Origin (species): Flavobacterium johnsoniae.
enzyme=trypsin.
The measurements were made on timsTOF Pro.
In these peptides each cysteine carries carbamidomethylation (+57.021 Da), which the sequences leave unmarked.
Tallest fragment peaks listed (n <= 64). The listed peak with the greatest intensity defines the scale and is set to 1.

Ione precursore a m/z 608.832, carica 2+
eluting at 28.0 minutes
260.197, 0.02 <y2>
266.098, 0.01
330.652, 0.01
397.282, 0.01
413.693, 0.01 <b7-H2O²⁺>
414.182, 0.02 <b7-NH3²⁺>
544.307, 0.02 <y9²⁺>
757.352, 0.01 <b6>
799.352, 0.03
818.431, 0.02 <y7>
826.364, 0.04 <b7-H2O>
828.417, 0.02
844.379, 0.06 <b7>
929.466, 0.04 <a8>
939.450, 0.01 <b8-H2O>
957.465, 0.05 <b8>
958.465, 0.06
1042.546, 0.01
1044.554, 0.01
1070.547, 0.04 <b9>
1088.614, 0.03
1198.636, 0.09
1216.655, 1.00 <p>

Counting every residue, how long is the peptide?
Peptide length = 10 residues.

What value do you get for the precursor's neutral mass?
Result 1215.649 Da; calc: (m/z − 1.00728) × 2.

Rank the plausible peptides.
ELRDENSLLK
Posterior probability: 0.99
Close rivals: none

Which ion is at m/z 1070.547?
Ion: b9. m/z: 1070.547. Corresponds to the first 9 residues (ELRDENSLL), charge 1+.